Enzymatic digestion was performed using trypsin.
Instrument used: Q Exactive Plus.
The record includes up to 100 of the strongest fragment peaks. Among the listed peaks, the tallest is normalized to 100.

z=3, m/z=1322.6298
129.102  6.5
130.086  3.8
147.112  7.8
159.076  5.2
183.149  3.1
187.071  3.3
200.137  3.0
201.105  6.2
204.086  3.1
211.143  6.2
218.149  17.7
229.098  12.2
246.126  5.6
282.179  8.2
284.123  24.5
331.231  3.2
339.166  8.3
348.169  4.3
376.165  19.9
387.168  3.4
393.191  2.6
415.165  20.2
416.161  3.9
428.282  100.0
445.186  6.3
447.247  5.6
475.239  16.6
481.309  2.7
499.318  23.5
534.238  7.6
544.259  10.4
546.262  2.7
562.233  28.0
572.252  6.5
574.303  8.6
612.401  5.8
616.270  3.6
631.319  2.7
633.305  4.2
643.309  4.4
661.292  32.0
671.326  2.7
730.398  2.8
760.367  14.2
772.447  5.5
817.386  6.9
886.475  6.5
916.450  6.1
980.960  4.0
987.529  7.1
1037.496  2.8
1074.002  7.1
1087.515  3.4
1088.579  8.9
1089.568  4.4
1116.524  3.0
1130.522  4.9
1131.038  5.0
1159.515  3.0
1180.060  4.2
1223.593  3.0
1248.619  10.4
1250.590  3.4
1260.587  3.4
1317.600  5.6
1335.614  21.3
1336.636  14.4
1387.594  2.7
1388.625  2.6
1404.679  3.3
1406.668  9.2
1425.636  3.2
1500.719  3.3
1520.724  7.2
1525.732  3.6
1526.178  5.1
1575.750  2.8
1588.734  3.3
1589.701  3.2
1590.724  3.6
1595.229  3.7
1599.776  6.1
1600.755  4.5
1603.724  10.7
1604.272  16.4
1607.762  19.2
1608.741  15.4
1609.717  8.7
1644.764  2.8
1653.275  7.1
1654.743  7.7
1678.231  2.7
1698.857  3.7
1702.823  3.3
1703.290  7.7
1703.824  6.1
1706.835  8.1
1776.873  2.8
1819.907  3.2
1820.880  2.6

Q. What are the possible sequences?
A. DAPMFVVGVNEHEYKSDLDIVSNASC(cam)TTNC(cam)LAPLAK (99%)

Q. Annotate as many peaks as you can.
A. y4 = 428.282; b6 = 661.292; b5 = 562.233; b3 = 284.123; y5 = 499.318; y12 = 1335.614; b4 = 415.165; internal-PMF = 376.165; y15 = 1607.762; y2 = 218.149; internal-PMFV = 475.239; b7 = 760.367; internal-PM = 229.098; y11 = 1248.619; y13 = 1406.668; y10 = 1088.579; internal-PMFVV = 574.303; internal-LAP = 282.179; y16 = 1706.835; y1 = 147.112; a5 = 534.238; y14 = 1520.724; y30++ = 1653.275; b19++ = 1074.002; y9 = 987.529; b8 = 817.386; y1-H2O = 129.102; y8 = 886.475; internal-PL = 211.143; internal-PM-CO = 201.105; b9 = 916.450; y6 = 612.401; y7 = 772.447; a2 = 159.076; b20++ = 1130.522; a6 = 633.305; b21++ = 1180.060; y1-NH3 = 130.086; y29-NH3++ = 1595.229; y27++ = 1525.732; y15-NH3 = 1590.724; a4 = 387.168; b2 = 187.071; b14 = 1588.734; y31++ = 1702.823; y17 = 1819.907; y3 = 331.231; b13 = 1425.636; internal-PL-CO = 183.149; y21-H2O++ = 1116.524; b22++ = 1223.593; y2-H2O = 200.137; y30-NH3++ = 1644.764

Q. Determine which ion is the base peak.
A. mz=428.282; ion=y4; description=the last 4 residues (PLAK), charge 1+

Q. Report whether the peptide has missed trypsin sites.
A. 1 (after K15).

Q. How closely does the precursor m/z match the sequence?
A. The theoretical value, m/z 1322.6288, yields a relative error of +0.8 ppm.